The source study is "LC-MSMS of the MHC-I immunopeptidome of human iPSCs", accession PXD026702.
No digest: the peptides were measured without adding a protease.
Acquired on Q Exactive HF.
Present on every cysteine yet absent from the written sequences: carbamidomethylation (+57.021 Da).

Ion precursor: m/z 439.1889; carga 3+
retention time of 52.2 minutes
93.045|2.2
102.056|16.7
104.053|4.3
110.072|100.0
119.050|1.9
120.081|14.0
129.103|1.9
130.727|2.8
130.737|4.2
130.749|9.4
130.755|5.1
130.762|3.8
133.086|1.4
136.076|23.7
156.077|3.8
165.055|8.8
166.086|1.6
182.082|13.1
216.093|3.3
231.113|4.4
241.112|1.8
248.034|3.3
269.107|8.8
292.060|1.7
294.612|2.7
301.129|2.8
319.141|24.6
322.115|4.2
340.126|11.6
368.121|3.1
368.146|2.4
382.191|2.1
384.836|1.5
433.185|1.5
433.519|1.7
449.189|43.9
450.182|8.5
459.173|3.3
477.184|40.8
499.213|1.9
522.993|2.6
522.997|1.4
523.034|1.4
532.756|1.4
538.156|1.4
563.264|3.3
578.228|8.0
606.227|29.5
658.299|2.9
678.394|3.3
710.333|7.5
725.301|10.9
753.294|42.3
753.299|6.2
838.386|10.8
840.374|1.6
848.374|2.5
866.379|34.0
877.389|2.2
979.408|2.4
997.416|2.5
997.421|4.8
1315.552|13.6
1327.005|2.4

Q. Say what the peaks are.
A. 110.072 immonium H, 449.189 a4, 753.294 b6, 477.184 b4, 866.379 b7, 606.227 b5, 319.141 y2, 136.076 immonium Y, 102.056 immonium E, 120.081 immonium F, 1315.552 prec, 182.082 y1, 340.126 b3, 725.301 a6, 838.386 a7, 269.107 internal MH, 450.182 y3, 578.228 a5, 710.333 y5, 997.421 b8, 104.053 immonium M, 322.115 b3-H2O, 563.264 y4, 459.173 b4-H2O, 301.129 y2-H2O, 294.612 b5-H2O++, 848.374 b7-H2O, 368.146 b6-H2O++, 979.408 b8-H2O, 382.191 internal LMH, 499.213 b8++, 241.112 internal MH-CO, 433.519 prec-H2O+++ isotope, 433.185 prec-H2O+++

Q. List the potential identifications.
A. HSDHEFLMHY
How sure: almost certain

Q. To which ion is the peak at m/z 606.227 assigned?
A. mz=606.227; ion=b5; description=the first 5 residues (HSDHE), charge 1+

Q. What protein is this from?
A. Arylsulfatase L (ARSL, P51690), residues 447 to 456.